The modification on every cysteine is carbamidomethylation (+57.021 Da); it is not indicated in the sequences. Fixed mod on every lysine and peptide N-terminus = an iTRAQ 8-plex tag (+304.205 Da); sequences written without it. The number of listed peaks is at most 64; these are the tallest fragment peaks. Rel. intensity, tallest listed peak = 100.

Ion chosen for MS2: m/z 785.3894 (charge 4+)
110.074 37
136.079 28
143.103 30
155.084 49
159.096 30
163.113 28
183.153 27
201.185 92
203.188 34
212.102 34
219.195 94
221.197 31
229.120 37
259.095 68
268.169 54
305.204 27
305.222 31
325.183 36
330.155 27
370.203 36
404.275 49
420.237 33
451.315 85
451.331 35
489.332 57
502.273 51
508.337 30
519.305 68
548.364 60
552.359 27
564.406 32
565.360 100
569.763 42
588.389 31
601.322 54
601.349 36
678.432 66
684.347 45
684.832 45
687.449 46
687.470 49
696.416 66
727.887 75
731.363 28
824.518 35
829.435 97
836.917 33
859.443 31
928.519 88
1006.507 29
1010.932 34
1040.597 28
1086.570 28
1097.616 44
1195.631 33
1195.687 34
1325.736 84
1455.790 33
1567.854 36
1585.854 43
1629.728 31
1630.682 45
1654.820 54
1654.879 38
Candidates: {"YTDMHADYSGQGFDQLLDVINK": "90%"}
PTMs: only the fixed ones
Monoisotopic mass: 3137.5589 Da
Mass error: -9.7 ppm
Intensity explained: 16%
Bond coverage: 7 of 21
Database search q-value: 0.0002
Taxon: Arachis hypogaea
Observed mass: 3137.528 Da
Stretches of unproven order: Y1-D3, M4-D7, Y8-G12, F13-Q15, L16-V19
Fragment assignments: imm(H) = 110.074 | y1 = 451.315 | y2 = 565.360 | b7^2 = 569.763 | y3 = 678.432 | b3 = 684.347 | b15^2 = 1010.932 | b12 = 1630.682

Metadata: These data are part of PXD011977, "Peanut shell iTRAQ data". This one is from Arachis hypogaea. The sample: run type: fraction series; material: shell; extract: high-pH reversed-phase peptide fraction; itraq channels: mixed treatment conditions. For digestion, trypsin was used. Instrument | TripleTOF 5600.